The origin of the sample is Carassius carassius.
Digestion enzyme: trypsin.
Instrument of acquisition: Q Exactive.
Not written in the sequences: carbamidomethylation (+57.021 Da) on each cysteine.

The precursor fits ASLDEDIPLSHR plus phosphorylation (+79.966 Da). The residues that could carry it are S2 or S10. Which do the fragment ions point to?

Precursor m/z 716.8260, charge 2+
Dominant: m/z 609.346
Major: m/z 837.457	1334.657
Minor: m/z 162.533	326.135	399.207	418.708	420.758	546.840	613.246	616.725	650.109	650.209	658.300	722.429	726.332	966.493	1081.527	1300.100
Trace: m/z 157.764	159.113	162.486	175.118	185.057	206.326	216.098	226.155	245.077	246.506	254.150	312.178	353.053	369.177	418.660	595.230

The position is S2, as in AS(ph)LDEDIPLSHR. Putting the modification on S2 matches y5+ at 609.346, y7+ at 837.457 and y8+ at 966.493; putting it on S10 does not.

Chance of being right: 99%
Fragment assignments:
175.118  y1+
245.077  internal-DE
254.150  b3-H3PO4+
312.178  y2+
369.177  b4-H3PO4+
399.207  y3+
609.346  y5+
613.246  b6-H3PO4+
722.429  y6+
726.332  b7-H3PO4+
837.457  y7+
966.493  y8+
1081.527  y9+